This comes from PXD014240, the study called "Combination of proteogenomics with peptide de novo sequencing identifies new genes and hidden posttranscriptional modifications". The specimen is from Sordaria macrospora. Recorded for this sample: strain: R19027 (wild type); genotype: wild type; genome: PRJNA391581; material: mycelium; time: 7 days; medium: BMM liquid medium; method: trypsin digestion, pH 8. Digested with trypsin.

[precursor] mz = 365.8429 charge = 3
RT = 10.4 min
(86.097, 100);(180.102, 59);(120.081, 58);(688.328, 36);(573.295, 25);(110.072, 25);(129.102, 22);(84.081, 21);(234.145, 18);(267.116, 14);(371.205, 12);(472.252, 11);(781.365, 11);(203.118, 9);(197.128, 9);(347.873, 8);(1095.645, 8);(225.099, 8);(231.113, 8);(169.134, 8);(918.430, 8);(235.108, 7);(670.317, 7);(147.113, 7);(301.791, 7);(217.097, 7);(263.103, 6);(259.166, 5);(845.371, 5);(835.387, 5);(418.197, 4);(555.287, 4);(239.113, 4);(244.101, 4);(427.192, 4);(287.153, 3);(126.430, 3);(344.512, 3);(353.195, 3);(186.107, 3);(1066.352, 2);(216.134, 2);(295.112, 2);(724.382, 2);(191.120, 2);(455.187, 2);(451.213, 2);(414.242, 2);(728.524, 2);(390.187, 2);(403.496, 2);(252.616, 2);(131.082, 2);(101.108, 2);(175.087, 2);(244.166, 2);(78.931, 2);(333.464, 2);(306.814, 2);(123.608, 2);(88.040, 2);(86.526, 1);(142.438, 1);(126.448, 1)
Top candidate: LM(ox)FDTTHSK - 0.99
Theoretical neutral mass: 1094.5066 Da
Precursor mass error: +0.2 ppm
Intensity explained: 72%
From protein: Translation initiation factor eIF2B subunit delta (SMACR_07037, A0A8S9A0Q3)
Position in protein: 421-429
Interpreted peaks:
* 86.097 = imm L/I
* 120.081 = imm F
* 688.328 = y6
* 573.295 = y5
* 110.072 = imm H
* 129.102 = y1-H2O
* 84.081 = imm K-NH3
* 234.145 = y2
* 267.116 = int(M(ox)F-CO)
* 371.205 = y3
* 472.252 = y4
* 197.128 = b2-CH4SO
* 225.099 = int(HS)
* 918.430 = y8-CH4SO
* 235.108 = int(FD-CO)
* 670.317 = y6-H2O
* 147.113 = y1
* 263.103 = int(FD)
* 835.387 = y7
* 418.197 = y7++
* 555.287 = y5-H2O
* 239.113 = int(TH)
* 427.192 = int(TTHS)
* 287.153 = y5++
* 344.512 = p-CH4SO+++
* 353.195 = y3-H2O
* 186.107 = y3++
* 216.134 = y2-H2O
* 295.112 = int(M(ox)F)
* 455.187 = int(DTTH)
* 390.187 = b3-H2O
* 101.108 = imm K
* 88.040 = imm D